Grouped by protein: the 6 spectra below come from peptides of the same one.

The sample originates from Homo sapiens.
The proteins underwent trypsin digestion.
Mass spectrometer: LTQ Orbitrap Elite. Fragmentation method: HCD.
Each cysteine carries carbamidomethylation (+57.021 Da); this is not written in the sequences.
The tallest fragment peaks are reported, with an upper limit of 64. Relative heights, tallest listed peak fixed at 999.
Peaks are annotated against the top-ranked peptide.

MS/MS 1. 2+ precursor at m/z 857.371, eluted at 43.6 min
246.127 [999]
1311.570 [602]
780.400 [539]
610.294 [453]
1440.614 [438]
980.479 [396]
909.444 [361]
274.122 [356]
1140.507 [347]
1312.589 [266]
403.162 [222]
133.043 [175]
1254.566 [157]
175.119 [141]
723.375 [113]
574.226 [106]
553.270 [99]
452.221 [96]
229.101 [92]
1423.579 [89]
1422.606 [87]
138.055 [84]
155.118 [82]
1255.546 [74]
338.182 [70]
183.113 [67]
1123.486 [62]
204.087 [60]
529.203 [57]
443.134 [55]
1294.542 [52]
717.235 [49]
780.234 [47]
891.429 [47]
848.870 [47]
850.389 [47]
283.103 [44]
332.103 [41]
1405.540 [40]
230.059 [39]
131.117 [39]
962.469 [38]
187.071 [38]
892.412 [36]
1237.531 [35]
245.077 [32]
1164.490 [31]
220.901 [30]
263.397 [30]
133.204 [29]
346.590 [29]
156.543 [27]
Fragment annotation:
a1: 133.043
y1: 175.119
internal-EG: 187.071
a2: 246.127
b2: 274.122
internal-GNC: 332.103
y2: 338.182
b3: 403.162
y3: 452.221
y4: 553.270
b5: 574.226
y5: 610.294
b6-17: 717.235
y6: 723.375
y7: 780.400
y8-18: 891.429
y8-17: 892.412
y8: 909.444
y9-18: 962.469
y9: 980.479
y10-17: 1123.486
y10: 1140.507
y11-17: 1237.531
y11: 1254.566
y12-17: 1294.542
y12: 1311.570
y13-18: 1422.606
y13-17: 1423.579
y13: 1440.614
Assignment: CLEGNCAEGLGTNYR [almost certain]

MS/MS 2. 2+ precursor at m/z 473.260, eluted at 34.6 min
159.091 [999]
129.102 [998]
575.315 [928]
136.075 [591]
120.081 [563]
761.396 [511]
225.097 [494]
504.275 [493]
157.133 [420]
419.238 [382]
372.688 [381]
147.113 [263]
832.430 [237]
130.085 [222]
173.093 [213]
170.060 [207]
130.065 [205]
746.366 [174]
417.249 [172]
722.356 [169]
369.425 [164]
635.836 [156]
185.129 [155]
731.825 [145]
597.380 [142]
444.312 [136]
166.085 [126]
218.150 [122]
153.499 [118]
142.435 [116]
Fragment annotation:
y1-18: 129.102
y1-17: 130.085
y1: 147.113
a2: 157.133
immonium W: 159.091
b2: 185.129
y2: 218.150
y7-17^2: 372.688
y4: 417.249
y5: 504.275
y6: 575.315
y7: 761.396
y8: 832.430
Assignment: LAWASAQAK [almost certain]

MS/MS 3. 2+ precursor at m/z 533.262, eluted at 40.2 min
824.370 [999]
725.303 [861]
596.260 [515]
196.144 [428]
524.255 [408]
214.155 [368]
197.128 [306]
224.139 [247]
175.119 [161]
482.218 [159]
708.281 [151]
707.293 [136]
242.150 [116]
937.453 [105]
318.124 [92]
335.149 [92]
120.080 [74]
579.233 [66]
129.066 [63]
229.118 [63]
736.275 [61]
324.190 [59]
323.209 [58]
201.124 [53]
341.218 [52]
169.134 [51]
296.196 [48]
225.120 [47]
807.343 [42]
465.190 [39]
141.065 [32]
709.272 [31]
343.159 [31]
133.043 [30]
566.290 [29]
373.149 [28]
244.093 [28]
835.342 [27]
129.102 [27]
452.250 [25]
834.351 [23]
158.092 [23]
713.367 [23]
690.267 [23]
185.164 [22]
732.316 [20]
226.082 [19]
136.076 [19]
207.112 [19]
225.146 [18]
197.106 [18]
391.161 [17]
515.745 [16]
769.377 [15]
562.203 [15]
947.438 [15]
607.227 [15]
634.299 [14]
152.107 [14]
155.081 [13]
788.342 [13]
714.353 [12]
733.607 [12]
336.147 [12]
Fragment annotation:
immonium F: 120.080
immonium C(cam): 133.043
y1-17: 158.092
y1: 175.119
internal-VE-28: 201.124
a2: 214.155
b2-18: 224.139
b2-17: 225.120
internal-EN-18: 226.082
internal-VE: 229.118
b2: 242.150
internal-EN: 244.093
y2-17: 318.124
b3-18: 323.209
b3-17: 324.190
y2: 335.149
b3: 341.218
internal-VEN: 343.159
internal-ENF-18: 373.149
internal-ENF: 391.161
b4-18: 452.250
y3-17: 465.190
y3: 482.218
p-18^2: 524.255
b5-18: 566.290
y4-17: 579.233
y4: 596.260
y5-18: 707.293
y5-17: 708.281
b6-18: 713.367
y5: 725.303
y6-17: 807.343
y6: 824.370
y7: 937.453
Assignment: QLVENFCR [almost certain]

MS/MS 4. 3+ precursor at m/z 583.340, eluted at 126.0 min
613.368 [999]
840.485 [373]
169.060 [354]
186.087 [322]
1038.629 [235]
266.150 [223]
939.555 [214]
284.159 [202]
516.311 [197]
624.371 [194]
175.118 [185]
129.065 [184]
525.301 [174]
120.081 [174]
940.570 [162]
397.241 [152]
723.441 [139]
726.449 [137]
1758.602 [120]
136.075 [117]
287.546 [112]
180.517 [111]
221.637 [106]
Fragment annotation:
b2-17: 169.060
y1: 175.118
b2: 186.087
internal-PSV-18: 266.150
internal-PSV: 284.159
internal-PSVL: 397.241
y4: 516.311
internal-PSVLQ: 525.301
y5: 613.368
internal-PSVLQV: 624.371
y6: 726.449
y7: 840.485
y8: 939.555
y9: 1038.629
Assignment: GQPSVLQVVNLPIVER [almost certain]

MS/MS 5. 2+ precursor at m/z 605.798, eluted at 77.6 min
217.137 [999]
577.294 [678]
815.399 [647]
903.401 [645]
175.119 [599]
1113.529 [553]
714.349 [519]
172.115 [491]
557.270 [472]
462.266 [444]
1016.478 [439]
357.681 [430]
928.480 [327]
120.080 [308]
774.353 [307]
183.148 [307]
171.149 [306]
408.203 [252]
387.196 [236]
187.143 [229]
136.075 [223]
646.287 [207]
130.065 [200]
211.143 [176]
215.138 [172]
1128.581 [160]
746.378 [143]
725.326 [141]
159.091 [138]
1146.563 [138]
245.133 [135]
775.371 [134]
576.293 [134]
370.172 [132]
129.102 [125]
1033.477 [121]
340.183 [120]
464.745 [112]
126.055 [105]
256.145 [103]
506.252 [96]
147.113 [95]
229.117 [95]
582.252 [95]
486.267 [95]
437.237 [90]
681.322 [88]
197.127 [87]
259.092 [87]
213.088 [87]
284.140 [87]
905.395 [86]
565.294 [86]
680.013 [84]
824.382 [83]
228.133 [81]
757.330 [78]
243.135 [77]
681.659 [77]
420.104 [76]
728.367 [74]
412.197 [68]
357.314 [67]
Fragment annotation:
y1: 175.119
internal-PLE: 340.183
y3-17: 370.172
y3: 387.196
b4: 437.237
y4: 486.267
y9^2: 557.270
b5: 565.294
y5: 646.287
b6: 725.326
y6-17: 757.330
y6: 774.353
b7: 824.382
y7: 903.401
y8: 1016.478
y9: 1113.529
Assignment: PPLEQCVPDR [almost certain]

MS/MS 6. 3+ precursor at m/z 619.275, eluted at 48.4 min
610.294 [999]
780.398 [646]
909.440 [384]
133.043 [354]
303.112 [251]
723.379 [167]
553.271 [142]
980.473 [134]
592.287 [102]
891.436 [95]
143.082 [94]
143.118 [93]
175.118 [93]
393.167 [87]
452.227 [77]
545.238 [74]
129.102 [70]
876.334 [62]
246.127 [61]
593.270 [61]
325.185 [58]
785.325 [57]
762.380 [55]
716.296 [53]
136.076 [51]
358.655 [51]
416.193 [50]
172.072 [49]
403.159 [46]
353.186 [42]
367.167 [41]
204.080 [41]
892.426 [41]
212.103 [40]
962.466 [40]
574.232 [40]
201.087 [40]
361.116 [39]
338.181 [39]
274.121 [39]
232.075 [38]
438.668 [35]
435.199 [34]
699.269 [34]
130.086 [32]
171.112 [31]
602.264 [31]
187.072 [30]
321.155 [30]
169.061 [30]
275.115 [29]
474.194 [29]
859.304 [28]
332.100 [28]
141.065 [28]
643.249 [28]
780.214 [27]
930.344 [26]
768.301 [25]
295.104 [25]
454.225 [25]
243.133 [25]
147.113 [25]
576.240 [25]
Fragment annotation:
immonium C(cam): 133.043
immonium Y: 136.076
b2: 143.082
internal-GL-28: 143.118
internal-EG-18: 169.061
internal-GL: 171.112
internal-GN: 172.072
y1: 175.118
internal-EG: 187.072
internal-AE: 201.087
internal-AC-28: 204.080
internal-AC: 232.075
internal-LE: 243.133
internal-CL-28: 246.127
internal-CL: 274.121
a3: 275.115
b3: 303.112
y2-17: 321.155
internal-GNC: 332.100
y2: 338.181
y6-18^2: 353.186
internal-CAE: 361.116
b4: 416.193
y3-17: 435.199
y3: 452.227
b5: 545.238
y4: 553.271
y5-18: 592.287
y5-17: 593.270
b6: 602.264
y5: 610.294
b7-17: 699.269
b7: 716.296
y6: 723.379
y7-18: 762.380
y7: 780.398
b8-17: 859.304
b8: 876.334
y8-18: 891.436
y8-17: 892.426
y8: 909.440
b9-17: 930.344
y9-18: 962.466
y9: 980.473
Assignment: AACLEGNCAEGLGTNYR [almost certain]

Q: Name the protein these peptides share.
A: Prothrombin (F2, P00734).

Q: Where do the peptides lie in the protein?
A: AACLEGNCAEGLGTNYR (101-117), CLEGNCAEGLGTNYR (103-117), PPLEQCVPDR (208-217), LAWASAQAK (235-243), QLVENFCR (256-263), GQPSVLQVVNLPIVER (518-533).

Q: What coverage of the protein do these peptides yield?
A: They cover 10% of the protein, 60 of its 622 residues.